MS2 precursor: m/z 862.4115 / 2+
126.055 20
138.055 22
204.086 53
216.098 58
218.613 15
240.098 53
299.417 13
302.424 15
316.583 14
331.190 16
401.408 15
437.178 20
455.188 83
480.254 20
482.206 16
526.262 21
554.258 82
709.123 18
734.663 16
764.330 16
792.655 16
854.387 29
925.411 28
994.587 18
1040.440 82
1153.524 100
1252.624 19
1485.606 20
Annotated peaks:
- 480.254: y4
- 854.387: y7 +MQD
- 925.411: y8 +A
- 1040.440: y9 +D
- 1153.524: y10 +L
- 240.098: b2-NH3
- 455.188: b4-NH3
- 554.258: b5-NH3
- 216.098: internal-QS
Best candidate: QQSQVLDAMQDSFAR
Reliability: high
Formula: C71H114N22O26S
Precursor mass error: +5.2 ppm
Intensity explained: 60%
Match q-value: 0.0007
From protein: Clusterin (Clu, Q06890)
Residues: 167-181
Order not shown by the fragments: Q1-V5, M9-D11, S12-R15

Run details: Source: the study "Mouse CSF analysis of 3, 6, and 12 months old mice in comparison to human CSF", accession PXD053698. The study covers Homo sapiens and Mus musculus. The study develops an improved cisterna magna sampling method that yields larger volumes of blood-free cerebrospinal fluid from individual mice. Mouse CSF from wild-type mice at 3, 6 and 12 months, including repeated sampling of the same mice, was profiled by label-free proteomics and compared with human CSF from subjects without neurological disease. Digestion enzyme: trypsin. Acquisition: HCD on Q Exactive.